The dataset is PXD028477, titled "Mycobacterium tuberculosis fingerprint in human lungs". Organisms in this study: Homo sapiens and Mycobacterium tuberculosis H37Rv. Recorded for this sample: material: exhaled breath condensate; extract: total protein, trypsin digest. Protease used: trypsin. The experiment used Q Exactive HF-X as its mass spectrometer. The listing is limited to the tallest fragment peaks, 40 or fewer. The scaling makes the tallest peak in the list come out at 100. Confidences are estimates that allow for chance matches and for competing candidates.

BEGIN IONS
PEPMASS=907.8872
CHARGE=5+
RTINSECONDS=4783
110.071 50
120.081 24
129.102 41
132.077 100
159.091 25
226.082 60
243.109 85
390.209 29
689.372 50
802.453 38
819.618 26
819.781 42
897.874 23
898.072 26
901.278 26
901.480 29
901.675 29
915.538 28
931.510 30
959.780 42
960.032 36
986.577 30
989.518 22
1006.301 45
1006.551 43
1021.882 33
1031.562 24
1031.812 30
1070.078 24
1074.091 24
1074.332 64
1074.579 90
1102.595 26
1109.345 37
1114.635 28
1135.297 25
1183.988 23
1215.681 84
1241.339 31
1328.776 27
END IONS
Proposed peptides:
- NQGNTWLTAFVLKTFAQARAYIFIDEAHITQALIWLSQR | good, 90%
Theoretical neutral mass: 4534.3914 Da; Matched intensity: 45%; Bond coverage: 12 of 38; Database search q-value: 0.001; Taxon: Homo sapiens; Precursor neutral mass: 4534.400 Da
Peaks accounted for: 110.071 Imm-H, 120.081 Imm-F, 159.091 Imm-W, 226.082 b2-NH3, 243.109 b2, 390.209 y3, 689.372 y5, 802.453 y6, 915.538 y7, 986.577 y8, 1074.579 b19++, 1114.635 y9, 1183.988 y30+++, 1215.681 y10, 1241.339 y32+++, 1328.776 y11